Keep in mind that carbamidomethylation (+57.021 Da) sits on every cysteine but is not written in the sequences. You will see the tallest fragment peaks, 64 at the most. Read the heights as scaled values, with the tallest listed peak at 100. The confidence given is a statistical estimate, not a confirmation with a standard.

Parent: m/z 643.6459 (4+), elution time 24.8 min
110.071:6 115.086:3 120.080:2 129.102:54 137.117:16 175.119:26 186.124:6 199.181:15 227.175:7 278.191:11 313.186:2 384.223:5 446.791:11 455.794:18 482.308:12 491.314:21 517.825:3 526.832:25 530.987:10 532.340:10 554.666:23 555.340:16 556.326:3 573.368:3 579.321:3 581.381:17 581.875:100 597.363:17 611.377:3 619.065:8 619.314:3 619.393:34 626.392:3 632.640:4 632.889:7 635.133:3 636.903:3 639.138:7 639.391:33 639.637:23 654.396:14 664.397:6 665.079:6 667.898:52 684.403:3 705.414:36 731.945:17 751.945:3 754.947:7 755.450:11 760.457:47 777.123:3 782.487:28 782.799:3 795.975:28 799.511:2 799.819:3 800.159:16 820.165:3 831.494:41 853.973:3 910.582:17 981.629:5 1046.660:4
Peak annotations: 175.119 (y1) | 186.124 (int. GK) | 199.181 (a2) | 227.175 (b2) | 446.791 (b8-H2O^2) | 455.794 (b8^2) | 482.308 (b9-H2O^2) | 491.314 (b9^2) | 517.825 (b10-H2O^2) | 526.832 (b10^2) | 530.987 (y15^3) | 532.340 (y9^2) | 554.666 (y16^3) | 555.340 (b11^2) | 581.381 (y5) | 581.875 (y10^2) | 597.363 (y17^3) | 619.393 (b12^2) | 639.138 (precursor-H2O^4) | 639.391 (y11^2) | 654.396 (b6) | 664.397 (b19^3) | 667.898 (y12^2) | 705.414 (b14^2) | 731.945 (y13^2) | 751.945 (y14-NH3^2) | 754.947 (b15^2) | 755.450 (b15^2 isotope) | 760.457 (y14^2) | 782.487 (b7) | 795.975 (y15^2) | 799.819 (b23^3) | 820.165 (y23^3) | 831.494 (y16^2) | 910.582 (b8) | 981.629 (b9)
Putative peptide: LLARAEKKAAGKGDVPTKRPPVLR
Posterior probability: 99%
Molecular formula: C114H203N37O30
Calculated monoisotopic mass: 2570.5497 Da
Precursor mass error: +1.9 ppm
Bonds covered: 14 of 23
Protein: Large ribosomal subunit protein eL8 (RPL7A, P62424)
Protein positions: 114-137
Order taken from the database: A3-E6, P16-R19, P20-L23

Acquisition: The sample was sourced from Homo sapiens. SILAC-labelled cell lysates mixed, limited proteolysis with proteinase K followed by trypsin (double digestion) or trypsin only (single digestion); bottom-up LC-MS/MS on a Q Exactive, three technical injections per biological replicate. Recorded for this sample: material: cell lysate; method: SILAC, Q Exactive; silac pair: MCF-10A vs MCF-7. Peptides were generated by digestion with trypsin. Fragmentation: HCD.